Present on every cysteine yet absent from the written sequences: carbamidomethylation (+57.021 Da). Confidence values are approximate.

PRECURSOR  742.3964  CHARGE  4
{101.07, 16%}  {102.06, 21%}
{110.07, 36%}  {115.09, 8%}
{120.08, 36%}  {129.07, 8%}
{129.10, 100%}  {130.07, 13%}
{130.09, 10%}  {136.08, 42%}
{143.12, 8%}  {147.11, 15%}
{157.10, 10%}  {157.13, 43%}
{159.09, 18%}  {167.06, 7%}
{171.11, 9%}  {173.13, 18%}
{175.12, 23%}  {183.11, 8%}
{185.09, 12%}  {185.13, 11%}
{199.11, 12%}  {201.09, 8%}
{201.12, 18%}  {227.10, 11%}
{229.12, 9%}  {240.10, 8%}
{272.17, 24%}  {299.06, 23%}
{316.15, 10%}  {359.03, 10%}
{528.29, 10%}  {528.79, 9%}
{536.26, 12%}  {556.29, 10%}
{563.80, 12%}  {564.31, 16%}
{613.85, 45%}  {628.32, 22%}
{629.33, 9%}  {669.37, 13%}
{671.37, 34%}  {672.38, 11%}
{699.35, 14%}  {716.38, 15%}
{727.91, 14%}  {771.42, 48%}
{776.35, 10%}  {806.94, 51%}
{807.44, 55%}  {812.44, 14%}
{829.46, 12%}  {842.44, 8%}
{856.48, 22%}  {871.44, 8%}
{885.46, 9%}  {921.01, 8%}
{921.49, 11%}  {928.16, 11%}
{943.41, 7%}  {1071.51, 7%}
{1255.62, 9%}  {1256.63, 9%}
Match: ALKEQREEAAEVASLDVANIISGSGRPR
Confidence: 99%
Modifications: none; Formula: C124H212N40O44; Calculated monoisotopic mass: 2965.5581 Da; Error: -0.5 ppm; Organism: Homo sapiens; Precursor neutral mass: 2965.556 Da; Residues the ladder does not order: A1-L2, Q5-A10, N19-I20, S22-R26
Assigned peaks: 807.44 [y16++ isotope]; 806.94 [y16++]; 771.42 [y15++]; 613.85 [y12++]; 157.13 [a2+]; 671.37 [y13++]; 272.17 [y2+]; 175.12 [y1+]; 628.32 [b11++]; 856.48 [y17++]; 102.06 [imm. E]; 173.13 [int SL-CO]; 201.12 [int SL]; 101.07 [imm. Q]; 564.31 [y11++]; 716.38 [y7+]; 812.44 [y8-NH3+]; 699.35 [y7-NH3+]; 727.91 [y14++]; 563.80 [b10++]; 829.46 [y8+]; 185.13 [b2+]; 928.16 [y26+++]; 316.15 [int SLD]; 1256.63 [b11+ isotope]; 528.79 [y10++]; 1255.62 [b11+]; 885.46 [y25+++]; 229.12 [int EV]; 171.11 [int VA]; 183.11 [int SL-H2O]; 842.44 [y24+++]; 921.01 [y18++]; 201.09 [int EA]; 143.12 [int VA-CO]

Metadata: Material from Homo sapiens was analysed. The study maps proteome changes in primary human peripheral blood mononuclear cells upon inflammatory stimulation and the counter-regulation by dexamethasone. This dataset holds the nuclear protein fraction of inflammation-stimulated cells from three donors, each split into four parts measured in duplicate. Sample conditions: material: peripheral blood mononuclear cells; treatment: inflammatory stimulation; extract: nuclear proteins; method: Q Exactive LC-MS/MS. Digestion: trypsin. The data were collected using HCD fragmentation.